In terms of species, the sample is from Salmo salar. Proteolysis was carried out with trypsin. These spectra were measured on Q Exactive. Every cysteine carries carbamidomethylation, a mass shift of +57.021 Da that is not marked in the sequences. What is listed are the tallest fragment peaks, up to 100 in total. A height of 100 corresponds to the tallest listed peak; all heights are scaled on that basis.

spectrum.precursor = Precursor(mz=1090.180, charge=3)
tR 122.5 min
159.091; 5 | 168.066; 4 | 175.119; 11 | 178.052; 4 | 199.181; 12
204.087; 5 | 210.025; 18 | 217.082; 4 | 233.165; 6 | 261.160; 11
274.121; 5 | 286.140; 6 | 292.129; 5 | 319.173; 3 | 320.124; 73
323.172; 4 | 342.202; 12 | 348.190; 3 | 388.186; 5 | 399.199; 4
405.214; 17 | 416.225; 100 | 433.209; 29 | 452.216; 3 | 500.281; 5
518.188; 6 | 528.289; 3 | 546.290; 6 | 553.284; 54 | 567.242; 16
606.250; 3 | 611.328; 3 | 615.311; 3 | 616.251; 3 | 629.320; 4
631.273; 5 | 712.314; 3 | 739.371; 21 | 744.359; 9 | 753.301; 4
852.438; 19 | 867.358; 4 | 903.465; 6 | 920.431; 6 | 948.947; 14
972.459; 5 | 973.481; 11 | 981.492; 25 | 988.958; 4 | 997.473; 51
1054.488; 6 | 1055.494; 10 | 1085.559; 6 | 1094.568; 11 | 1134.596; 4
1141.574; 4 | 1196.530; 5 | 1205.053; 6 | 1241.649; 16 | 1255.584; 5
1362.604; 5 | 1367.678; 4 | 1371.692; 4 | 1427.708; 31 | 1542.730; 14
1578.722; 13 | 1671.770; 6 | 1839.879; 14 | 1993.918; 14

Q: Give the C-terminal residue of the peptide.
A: That is arginine (R).

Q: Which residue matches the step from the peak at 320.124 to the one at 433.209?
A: The difference is 113.085, which corresponds to leucine or isoleucine (L/I), residue mass 113.084.

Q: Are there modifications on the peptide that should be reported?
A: No, there is none to report.

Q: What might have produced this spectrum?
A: GDFLISEVNADNPGPAEDGEFIELWHPSGR
Posterior probability: 99%

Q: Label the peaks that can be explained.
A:
  175.119 y1
  319.173 y3
  416.225 y4
  553.284 y5
  739.371 y6
  852.438 y7
  981.492 y8
  1094.568 y9
  1241.649 y10
  1427.708 y12
  1542.730 y13
  1671.770 y14
  1839.879 y16
  920.431 y16++
  948.947 y17++
  1993.918 y18
  997.473 y18++
  1054.488 y19++
  320.124 b3
  433.209 b4
  546.290 b5
  399.199 y4-NH3
  988.958 y18-NH3++
  528.289 b5-H2O
  615.311 b6-H2O
  744.359 b7-H2O
  292.129 a3
  405.214 a4
  217.082 internal SE
  233.165 internal FL-CO
  261.160 internal FL
  323.172 internal PGPA
  452.216 internal PGPAE
  567.242 internal PGPAED
  159.091 imm(W)